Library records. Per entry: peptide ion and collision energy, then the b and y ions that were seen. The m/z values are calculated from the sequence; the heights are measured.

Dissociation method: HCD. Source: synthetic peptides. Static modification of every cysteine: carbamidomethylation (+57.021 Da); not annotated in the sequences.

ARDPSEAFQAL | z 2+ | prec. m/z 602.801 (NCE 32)
  1073.501; 1086 = b10
  1002.464; 4419 = b9
  874.405; 5834 = b8
  727.337; 9999 = b7
  656.300; 3413 = b6
  537.254; 1207 = b10^2
  527.257; 542 = b5
  501.736; 659 = b9^2
  437.706; 1409 = b8^2
  364.172; 2328 = b7^2
  343.172; 783 = b3
  331.198; 421 = y3
  328.654; 159 = b6^2
  228.146; 177 = b2
  203.139; 2605 = y2
  132.102; 2142 = y1

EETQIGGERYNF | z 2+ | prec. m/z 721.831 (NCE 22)
  1277.576; 89 = b11
  1184.569; 796 = y10
  1163.533; 512 = b10
  1083.522; 709 = y9
  1000.469; 380 = b9
  955.463; 3174 = y8
  844.368; 160 = b8
  842.379; 9999 = y7
  785.358; 1440 = y6
  728.336; 363 = y5
  715.326; 98 = b7
  658.304; 288 = b6
  657.310; 75 = y11^2
  639.291; 892 = b11^2
  601.283; 1800 = b5
  599.294; 649 = y4
  592.788; 1276 = y10^2
  582.270; 131 = b10^2
  542.265; 285 = y9^2
  488.199; 1384 = b4
  478.235; 52 = y8^2
  443.193; 286 = y3
  360.140; 384 = b3
  280.129; 630 = y2
  259.092; 778 = b2
  166.086; 248 = y1

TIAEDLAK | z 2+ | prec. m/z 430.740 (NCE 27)
  759.425; 390 = y7
  646.341; 9999 = y6
  575.304; 557 = y5
  446.261; 474 = y4
  380.216; 155 = y7^2
  331.234; 375 = y3
  323.674; 9 = y6^2
  286.176; 97 = b3
  218.150; 470 = y2
  215.139; 1437 = b2
  147.113; 157 = y1

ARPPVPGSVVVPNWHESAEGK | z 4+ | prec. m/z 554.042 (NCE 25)
  1253.591; 153 = y11
  1154.522; 1067 = y10
  960.562; 217 = b10
  861.494; 517 = b9
  846.921; 1152 = y16^2
  798.394; 993 = y15^2
  769.884; 457 = y14^2
  762.426; 791 = b8
  726.367; 506 = y13^2
  676.833; 2412 = y12^2
  675.394; 535 = b7
  662.674; 172 = y19^3
  627.299; 2517 = y11^2
  620.289; 443 = y6
  577.765; 7621 = y10^2
  564.950; 9999 = y16^3
  521.319; 9623 = b5
  491.246; 109 = y5
  484.581; 119 = y13^3
  480.785; 595 = b10^2
  431.251; 882 = b9^2
  422.251; 1096 = b4
  418.535; 167 = y11^3
  385.512; 176 = y10^3
  381.716; 764 = b8^2
  338.200; 464 = b7^2
  325.198; 718 = b3
  309.690; 340 = b6^2
  261.163; 166 = b5^2
  228.146; 287 = b2
  211.629; 292 = b4^2
  204.134; 563 = y2
  147.113; 254 = y1